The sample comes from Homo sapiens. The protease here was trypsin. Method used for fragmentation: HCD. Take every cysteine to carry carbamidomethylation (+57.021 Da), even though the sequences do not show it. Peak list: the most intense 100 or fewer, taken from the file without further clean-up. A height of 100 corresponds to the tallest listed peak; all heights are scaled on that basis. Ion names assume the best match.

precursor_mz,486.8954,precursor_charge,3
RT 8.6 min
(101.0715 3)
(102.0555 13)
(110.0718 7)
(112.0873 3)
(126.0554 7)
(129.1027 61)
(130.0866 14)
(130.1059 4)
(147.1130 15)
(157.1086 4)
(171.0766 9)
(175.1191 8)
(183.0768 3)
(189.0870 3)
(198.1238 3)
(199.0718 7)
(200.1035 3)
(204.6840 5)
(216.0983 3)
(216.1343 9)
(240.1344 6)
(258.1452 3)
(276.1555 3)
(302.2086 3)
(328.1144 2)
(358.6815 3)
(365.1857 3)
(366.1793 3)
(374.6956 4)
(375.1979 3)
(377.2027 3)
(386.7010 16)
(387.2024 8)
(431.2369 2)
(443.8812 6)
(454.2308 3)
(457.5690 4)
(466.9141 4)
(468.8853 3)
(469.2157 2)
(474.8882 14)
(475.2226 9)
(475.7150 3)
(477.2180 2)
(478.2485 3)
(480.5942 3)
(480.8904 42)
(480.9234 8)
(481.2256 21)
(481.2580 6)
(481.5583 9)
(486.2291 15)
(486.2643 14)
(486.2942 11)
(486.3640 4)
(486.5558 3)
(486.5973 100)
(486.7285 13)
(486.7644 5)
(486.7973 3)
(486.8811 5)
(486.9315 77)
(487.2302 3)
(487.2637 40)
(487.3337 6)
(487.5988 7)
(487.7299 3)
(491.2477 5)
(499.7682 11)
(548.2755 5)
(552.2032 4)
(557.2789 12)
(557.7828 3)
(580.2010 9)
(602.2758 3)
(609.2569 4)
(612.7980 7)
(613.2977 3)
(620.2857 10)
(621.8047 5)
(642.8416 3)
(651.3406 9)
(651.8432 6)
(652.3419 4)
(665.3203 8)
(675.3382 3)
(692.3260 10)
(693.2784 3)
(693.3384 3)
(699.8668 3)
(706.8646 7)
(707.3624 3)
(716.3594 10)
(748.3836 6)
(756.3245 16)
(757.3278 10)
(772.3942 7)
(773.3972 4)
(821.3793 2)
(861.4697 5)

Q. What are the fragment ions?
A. y1 +K at 147.1130, y2 +E at 276.1555, y3 +T at 377.2027, y4 +N at 491.2477, y5 +E at 620.2857, y6 +K at 748.3836, y6 2+ at 374.6956, y7 +L at 861.4697, y7 2+ at 431.2369, y8 2+ +H at 499.7682, y9 2+ +D at 557.2789, y10 2+ +E at 621.8047, y11 2+ +S at 665.3203, y11 3+ at 443.8812, y1-H2O at 129.1027, y1-NH3 at 130.0866, y2-H2O at 258.1452, y5-H2O at 602.2758, y6-NH3 2+ at 366.1793, y9-H2O 2+ at 548.2755, y10-H2O 2+ at 612.7980, b2-H2O at 199.0718, b3-H2O at 328.1144, b5-H2O at 580.2010, b6-H2O at 693.2784, b7-H2O at 821.3793, b8-H2O 2+ at 475.7150, a1 at 102.0555, a2 at 189.0870, parent-H2O 3+ at 480.8904, H immonium at 110.0718, y1-H2O M+1 at 130.1059, y6 2+ M+1 at 375.1979, parent-H2O 3+ M+1 at 481.2256, parent-H2O 3+ M+2 at 481.5583, y9 2+ M+1 at 557.7828, y10-H2O 2+ M+1 at 613.2977

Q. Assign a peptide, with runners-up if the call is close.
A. ESEDHLKENTEK
Assignment confidence: almost certain, 99%